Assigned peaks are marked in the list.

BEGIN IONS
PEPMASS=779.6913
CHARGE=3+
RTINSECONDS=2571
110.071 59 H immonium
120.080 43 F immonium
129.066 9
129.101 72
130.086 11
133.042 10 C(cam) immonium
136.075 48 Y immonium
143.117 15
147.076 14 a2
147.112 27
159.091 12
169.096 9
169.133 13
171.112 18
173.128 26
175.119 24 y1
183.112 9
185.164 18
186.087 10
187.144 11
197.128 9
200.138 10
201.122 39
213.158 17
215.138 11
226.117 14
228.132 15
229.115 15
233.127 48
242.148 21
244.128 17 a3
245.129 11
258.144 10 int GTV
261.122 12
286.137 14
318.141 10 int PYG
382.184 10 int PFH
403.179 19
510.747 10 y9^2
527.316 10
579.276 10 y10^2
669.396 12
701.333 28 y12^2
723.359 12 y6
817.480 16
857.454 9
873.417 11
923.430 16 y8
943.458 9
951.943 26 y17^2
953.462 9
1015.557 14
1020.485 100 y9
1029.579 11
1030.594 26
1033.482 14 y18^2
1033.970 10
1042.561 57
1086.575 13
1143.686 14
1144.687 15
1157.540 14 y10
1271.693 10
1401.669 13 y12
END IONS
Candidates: {"SSPYGTVEDPFHPAELC[Carbamidomethyl]FGAR": "high"}
Modified residues: carbamidomethylation on C17; Chemical formula: C104H149N27O33S; Theoretical neutral mass: 2336.0532 Da; Precursor error: -0.5 ppm; Measured neutral mass: 2336.052 Da

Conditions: Sample details: organism: human gut metagenome; material: feces (ex vivo cultured gut microbiota). The peptides come from proteins digested with trypsin. Acquisition details: instrument Orbitrap Exploris 480, fragmentation HCD.